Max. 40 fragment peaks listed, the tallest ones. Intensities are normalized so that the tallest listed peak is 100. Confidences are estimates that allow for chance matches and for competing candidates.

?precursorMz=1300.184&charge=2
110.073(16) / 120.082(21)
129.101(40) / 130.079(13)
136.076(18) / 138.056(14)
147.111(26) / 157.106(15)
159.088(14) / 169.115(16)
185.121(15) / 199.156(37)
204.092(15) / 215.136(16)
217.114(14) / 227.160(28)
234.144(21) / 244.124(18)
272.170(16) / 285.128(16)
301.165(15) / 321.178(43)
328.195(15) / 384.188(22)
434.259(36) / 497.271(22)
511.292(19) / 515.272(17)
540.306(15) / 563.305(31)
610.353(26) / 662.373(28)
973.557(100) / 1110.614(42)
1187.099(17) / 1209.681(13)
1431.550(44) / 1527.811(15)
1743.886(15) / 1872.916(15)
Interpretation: ILTGGSVVESEGNFVHPTIVEISSK - 99%
Mods: none
Chemical formula: C115H187N29O39
Backbone bonds with an ion: 13 of 24
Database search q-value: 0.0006
Observed mass: 2598.353 Da
Explained peaks:
110.073,imm H
120.082,imm F
129.101,y(1)-H2O
147.111,y(1)
234.144,y(2)
321.178,y(3)
434.259,y(4)
511.292,b(6)-H2O
540.306,internal PTIVE
563.305,y(5)
610.353,b(7)-H2O
662.373,y(6)
973.557,y(9)
1110.614,y(10)
1187.099,y(23)++
1209.681,y(11)
1527.811,y(14)
1743.886,y(16)
1872.916,y(17)

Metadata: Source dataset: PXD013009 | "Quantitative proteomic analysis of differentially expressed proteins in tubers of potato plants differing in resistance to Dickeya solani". Sampled organism(s): Solanum tuberosum. Protein cleavage by trypsin. Mass spectrometer used: Q Exactive.